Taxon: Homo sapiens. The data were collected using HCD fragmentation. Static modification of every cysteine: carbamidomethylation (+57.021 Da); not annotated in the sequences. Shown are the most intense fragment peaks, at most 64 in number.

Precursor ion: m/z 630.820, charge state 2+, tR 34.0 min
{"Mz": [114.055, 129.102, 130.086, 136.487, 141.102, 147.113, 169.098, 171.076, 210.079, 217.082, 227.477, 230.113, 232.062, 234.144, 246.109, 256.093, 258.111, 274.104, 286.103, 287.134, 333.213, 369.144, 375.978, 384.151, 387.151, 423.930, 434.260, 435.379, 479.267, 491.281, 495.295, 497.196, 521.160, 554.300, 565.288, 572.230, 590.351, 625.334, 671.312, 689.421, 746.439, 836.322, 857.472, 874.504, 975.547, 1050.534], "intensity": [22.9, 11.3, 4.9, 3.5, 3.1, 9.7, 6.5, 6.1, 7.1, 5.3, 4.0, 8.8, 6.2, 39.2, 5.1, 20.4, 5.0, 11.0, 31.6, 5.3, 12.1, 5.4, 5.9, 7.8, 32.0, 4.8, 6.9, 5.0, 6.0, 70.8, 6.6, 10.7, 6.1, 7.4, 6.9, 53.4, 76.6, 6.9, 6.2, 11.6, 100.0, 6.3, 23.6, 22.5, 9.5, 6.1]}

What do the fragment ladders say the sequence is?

The precursor appears at m/z 630.820 with charge 2+; its neutral mass is 1259.625 Da.

y series, read from the C-terminus, starting from water plus a proton (19.018):
y1 147.113: +128.095 = K
y2 234.144: +87.031 = S
y3 333.213: +99.069 = V
y4 434.260: +101.047 = T
y5 491.281: +57.021 = G
y6 590.351: +99.070 = V
y7 689.421: +99.070 = V
y8 746.439: +57.018 = G
y9 874.504: +128.065 = Q
y10 975.547: +101.043 = T
The whole peptide (MH+) lies 285.09 above the last y ion, matching a gap, left open

b ions read from the N-terminal end; the starting point is a proton (1.007):
b1 114.055: +113.048 = A with the terminal +42.01
b2 171.076: +57.021 = G
b3 286.103: +115.027 = D
b4 387.151: +101.048 = T
b6 572.230: +185.079 = possibly A + N, or G + Q

Answer: the peptide is (+42.01)-AGDTQGVVGTVSK, with calculated mass 1259.636 Da.

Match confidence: probable
Labelled peaks: y8 = 746.439, y6 = 590.351, y5 = 491.281, b6 = 572.230, y2 = 234.144, b4 = 387.151, b3 = 286.103, y9-17 = 857.472, b1 = 114.055, y9 = 874.504, int(GDT-18) = 256.093, y3 = 333.213, y7 = 689.421, y1-18 = 129.102, int(GDT) = 274.104, b5-18 = 497.196, y1 = 147.113, y10 = 975.547, int(TQ) = 230.113, y4 = 434.260, b2 = 171.076, y10-18(2+) = 479.267, b4-18 = 369.144, int(TQG) = 287.134, int(DT) = 217.082, a3 = 258.111, y1-17 = 130.086